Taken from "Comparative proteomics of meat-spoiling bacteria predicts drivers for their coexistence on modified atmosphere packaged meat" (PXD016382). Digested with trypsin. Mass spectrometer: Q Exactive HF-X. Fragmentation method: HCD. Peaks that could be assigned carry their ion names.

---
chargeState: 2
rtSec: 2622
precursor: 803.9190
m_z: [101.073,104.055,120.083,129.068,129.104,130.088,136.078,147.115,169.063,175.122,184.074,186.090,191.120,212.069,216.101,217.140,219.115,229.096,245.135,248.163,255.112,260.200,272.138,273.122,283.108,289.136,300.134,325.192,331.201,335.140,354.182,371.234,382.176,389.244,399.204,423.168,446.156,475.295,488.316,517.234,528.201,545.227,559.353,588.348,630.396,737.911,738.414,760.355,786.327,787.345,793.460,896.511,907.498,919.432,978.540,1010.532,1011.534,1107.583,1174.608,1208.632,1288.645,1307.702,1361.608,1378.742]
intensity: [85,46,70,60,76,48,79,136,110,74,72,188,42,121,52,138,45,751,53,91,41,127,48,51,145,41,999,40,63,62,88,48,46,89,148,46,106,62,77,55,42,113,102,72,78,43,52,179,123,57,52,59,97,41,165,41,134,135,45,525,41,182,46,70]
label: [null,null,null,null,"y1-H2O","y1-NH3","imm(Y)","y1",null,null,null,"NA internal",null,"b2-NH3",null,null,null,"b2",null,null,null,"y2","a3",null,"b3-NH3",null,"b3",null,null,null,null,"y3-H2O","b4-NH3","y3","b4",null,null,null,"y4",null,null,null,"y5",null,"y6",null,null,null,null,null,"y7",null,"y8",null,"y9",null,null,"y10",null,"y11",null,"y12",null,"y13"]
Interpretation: NNAVTEANYAAVEIK
Certainty: 0.99
Precursor error: +14.7 ppm; Matched intensity: 63%; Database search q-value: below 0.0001; Observed mass: 1605.823 Da